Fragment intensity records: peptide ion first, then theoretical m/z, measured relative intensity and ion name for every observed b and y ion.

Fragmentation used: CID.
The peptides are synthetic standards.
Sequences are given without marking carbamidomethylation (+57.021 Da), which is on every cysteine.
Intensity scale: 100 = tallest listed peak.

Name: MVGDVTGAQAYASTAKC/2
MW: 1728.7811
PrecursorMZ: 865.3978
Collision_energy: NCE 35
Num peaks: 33
288.14 1 b3
307.14 11 y2
378.18 10 y3
403.16 14 b4
479.23 13 y4
502.23 15 b5
535.75 1 y10^2+
566.26 49 y5
603.28 16 b6
614.78 5 y12^2+
637.30 49 y6
660.30 5 b7
664.32 4 y13^2+
731.34 19 b8
750.34 31 y15^2+
776.38 6 b16^2+
799.88 5 y16^2+
800.36 52 y7
871.40 13 y8
930.43 25 b10
999.46 44 y9
1070.49 22 y10
1093.50 31 b11
1127.52 89 y11
1164.54 38 b12
1228.56 100 y12
1251.57 14 b13
1327.63 17 y13
1352.62 6 b14
1423.65 22 b15
1442.66 4 y14
1499.68 17 y15
1551.75 6 b16

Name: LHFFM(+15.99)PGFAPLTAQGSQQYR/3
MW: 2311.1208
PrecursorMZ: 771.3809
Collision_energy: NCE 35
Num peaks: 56
251.15 3 b2
273.15 1 b4^2+
338.18 14 y2
341.17 3 y5^2+
369.68 4 y6^2+
395.19 1 b6^2+
398.22 4 b3
423.70 8 b7^2+
433.71 12 y7^2+
466.24 24 y3
469.23 7 y8^2+
497.24 27 b8^2+
519.75 7 y9^2+
532.75 47 b9^2+
545.29 9 b4
576.29 5 y10^2+
581.28 12 b10^2+
594.30 17 y4
624.82 71 y11^2+
637.82 26 b11^2+
660.34 44 y12^2+
681.33 31 y5
688.35 44 b12^2+
692.32 33 b5
723.87 66 b13^2+
733.87 18 y13^2+
738.35 100 y6
762.38 89 y14^2+
787.89 61 b14^2+
789.38 13 b6
810.91 33 y15^2+
816.41 54 b15^2+
846.40 10 b7
859.92 20 b16^2+
866.41 59 y7
884.43 15 y16^2+
923.95 15 b17^2+
937.45 24 y8
957.96 7 y17^2+
987.98 42 b18^2+
993.47 36 b8
1031.50 10 y18^2+
1038.50 22 y9
1064.50 65 b9
1069.51 77 b19^2+
1100.03 6 y19^2+
1151.58 2 y10
1161.56 3 b10
1248.63 16 y11
1274.64 11 b11
1319.67 10 y12
1375.69 2 b12
1446.72 5 b13
1574.78 1 b14
1631.80 1 b15
1767.85 1 y16

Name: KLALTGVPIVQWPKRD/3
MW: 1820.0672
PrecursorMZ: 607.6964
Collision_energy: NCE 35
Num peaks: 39
242.19 3 b2
258.15 3 y4^2+
264.18 1 b5^2+
290.15 1 y2
313.22 1 b3
342.23 3 b7^2+
351.19 1 y5^2+
415.22 1 y6^2+
418.24 1 y3
426.31 3 b4
464.75 3 y7^2+
496.83 2 b10^2+
515.29 13 y4
521.30 3 y8^2+
527.36 6 b5
560.86 2 b11^2+
569.82 31 y9^2+
584.38 6 b6
619.36 15 y10^2+
647.87 15 y11^2+
653.90 2 b12^2+
683.45 9 b7
698.39 20 y12^2+
701.37 11 y5
702.42 7 b13^2+
754.93 11 y13^2+
766.47 4 b14^2+
780.50 12 b8
790.45 46 y14^2+
829.43 5 y6
844.52 9 b15^2+
846.99 100 y15^2+
893.58 4 b9
928.50 3 y7
992.65 2 b10
1041.58 1 y8
1120.71 2 b11
1138.64 11 y9
1294.73 1 y11

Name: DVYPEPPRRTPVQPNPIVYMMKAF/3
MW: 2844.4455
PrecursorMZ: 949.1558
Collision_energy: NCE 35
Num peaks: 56
314.15 1 y5^2+
365.22 2 y3
378.17 1 b3
445.22 1 y7^2+
475.22 1 b4
496.26 1 y4
550.29 1 y9^2+
604.26 1 b5
606.31 1 b10^2+
607.31 1 y10^2+
627.30 1 y5
654.84 1 b11^2+
655.84 1 y11^2+
701.31 1 b6
704.37 1 b12^2+
719.86 1 y12^2+
768.40 3 b13^2+
769.40 1 y13^2+
790.36 2 y6
798.37 1 b7
816.93 1 b14^2+
817.93 1 y14^2+
868.45 1 y15^2+
873.95 11 b15^2+
922.48 1 b16^2+
954.47 1 b8
979.02 13 b17^2+
1002.52 1 y8
1024.55 1 y17^2+
1028.55 46 b18^2+
1073.08 1 y18^2+
1099.57 1 y9
1110.08 42 b19^2+
1110.57 42 b9
1121.60 7 y19^2+
1175.60 58 b20^2+
1186.12 1 y20^2+
1211.62 1 b10
1213.61 1 y10
1234.65 5 y21^2+
1241.12 100 b21^2+
1305.17 12 b22^2+
1308.67 1 b11
1310.66 1 y11
1316.18 1 y22^2+
1340.69 1 b23^2+
1365.72 1 y23^2+
1407.74 1 b12
1438.72 1 y12
1535.80 1 b13
1632.85 1 b14
1634.84 1 y14
1735.89 1 y15
1746.89 1 b15
1843.94 1 b16
1891.99 1 y16

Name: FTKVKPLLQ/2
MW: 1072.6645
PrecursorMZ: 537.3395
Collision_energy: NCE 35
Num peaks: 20
249.12 15 b2
260.16 17 y2
349.23 1 y6^2+
351.22 1 b6^2+
373.24 2 y3
377.22 15 b3
407.76 1 b7^2+
413.28 100 y7^2+
463.81 57 y8^2+
464.30 57 b8^2+
470.30 50 y4
476.29 51 b4
598.39 56 y5
604.38 13 b5
697.46 83 y6
701.43 1 b6
814.52 20 b7
825.56 40 y7
926.60 22 y8
927.60 89 b8

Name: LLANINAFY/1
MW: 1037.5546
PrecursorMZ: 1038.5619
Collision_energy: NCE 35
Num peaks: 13
298.21 1 b3
329.15 1 y2
400.19 1 y3
412.26 8 b4
514.23 3 y4
525.34 14 b5
627.31 5 y5
639.38 13 b6
710.42 60 b7
741.36 7 y6
812.39 31 y7
857.49 100 b8
925.48 1 y8

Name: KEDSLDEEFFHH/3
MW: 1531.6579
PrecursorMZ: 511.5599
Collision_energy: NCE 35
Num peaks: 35
156.08 13 y1
187.09 1 b3^2+
220.61 2 y3^2+
258.14 5 b2
287.15 1 b5^2+
293.14 9 y2
294.14 34 y4^2+
344.66 4 b6^2+
358.66 13 y5^2+
373.17 8 b3
409.18 7 b7^2+
423.18 30 y6^2+
440.20 65 y3
460.20 14 b4
473.70 5 b8^2+
480.70 26 y7^2+
537.24 4 y8^2+
547.24 4 b9^2+
573.29 37 b5
580.75 17 y9^2+
587.27 100 y4
620.77 4 b10^2+
638.27 28 y10^2+
688.31 68 b6
689.30 52 b11^2+
702.79 66 y11^2+
716.32 40 y5
817.36 46 b7
845.36 11 y6
946.40 32 b8
960.38 9 y7
1073.47 1 y8
1093.47 3 b9
1160.50 1 y9
1240.54 2 b10

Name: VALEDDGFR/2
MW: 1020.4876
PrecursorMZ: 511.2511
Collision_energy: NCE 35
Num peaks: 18
171.11 22 b2
175.12 3 y1
284.20 13 b3
322.19 2 y2
369.66 1 y6^2+
379.21 9 y3
413.24 15 b4
426.20 87 y7^2+
461.72 8 y8^2+
494.24 11 y4
528.27 4 b5
609.26 47 y5
643.29 5 b6
700.31 1 b7
738.31 57 y6
847.38 3 b8
851.39 100 y7
922.43 15 y8

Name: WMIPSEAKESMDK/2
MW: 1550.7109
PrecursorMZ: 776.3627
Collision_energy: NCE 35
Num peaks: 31
262.14 1 y2
318.13 22 b2
369.18 1 y6^2+
393.18 1 y3
404.70 1 y7^2+
431.21 7 b3
469.22 1 y8^2+
472.24 1 b8^2+
480.21 5 y4
528.26 1 b4
561.26 14 y10^2+
580.28 1 b10^2+
609.25 4 y5
617.80 33 y11^2+
645.80 5 b11^2+
683.32 5 y12^2+
703.31 3 b12^2+
737.35 5 y6
744.34 73 b6
808.39 4 y7
815.38 1 b7
937.43 1 y8
943.47 1 b8
1024.46 4 y9
1072.51 2 b9
1121.51 100 y10
1159.55 1 b10
1234.60 11 y11
1290.59 2 b11
1365.64 1 y12
1405.61 5 b12

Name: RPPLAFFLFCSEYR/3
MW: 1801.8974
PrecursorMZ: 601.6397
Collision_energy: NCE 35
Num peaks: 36
169.59 1 y2^2+
175.12 2 y1
176.11 1 b3^2+
234.12 1 y3^2+
254.16 1 b2
268.17 1 b5^2+
277.63 1 y4^2+
338.18 17 y2
341.71 4 b6^2+
351.21 1 b3
357.65 10 y5^2+
415.24 18 b7^2+
431.18 28 y6^2+
464.30 1 b4
467.22 11 y3
471.78 54 b8^2+
487.72 8 y7^2+
535.34 4 b5
545.32 100 b9^2+
554.26 37 y4
561.26 6 y8^2+
625.33 59 b10^2+
634.79 4 y9^2+
668.85 13 b11^2+
682.40 6 b6
714.29 42 y5
733.37 31 b12^2+
775.38 2 y12^2+
814.90 16 b13^2+
829.47 10 b7
861.36 37 y6
942.56 16 b8
974.44 5 y7
1089.62 5 b9
1121.51 1 y8
1249.66 1 b10

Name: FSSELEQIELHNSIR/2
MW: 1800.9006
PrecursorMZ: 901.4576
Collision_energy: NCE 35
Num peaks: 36
288.20 4 y2
322.14 1 b3
375.24 9 y3
451.18 2 b4
489.28 30 y4
491.28 1 y8^2+
555.31 1 y9^2+
564.27 12 b5
619.83 8 y10^2+
626.34 63 y5
657.32 7 b11^2+
676.37 7 y11^2+
693.31 9 b6
714.34 1 b12^2+
739.42 63 y6
740.89 25 y12^2+
757.86 8 b13^2+
784.41 28 y13^2+
814.40 2 b14^2+
821.37 15 b7
827.92 14 y14^2+
868.46 100 y7
934.45 15 b8
981.55 53 y8
1063.49 10 b9
1109.61 34 y9
1176.58 6 b10
1238.65 36 y10
1313.64 30 b11
1351.73 11 y11
1427.68 16 b12
1480.78 3 y12
1514.71 4 b13
1567.81 6 y13
1627.80 8 b14
1654.84 1 y14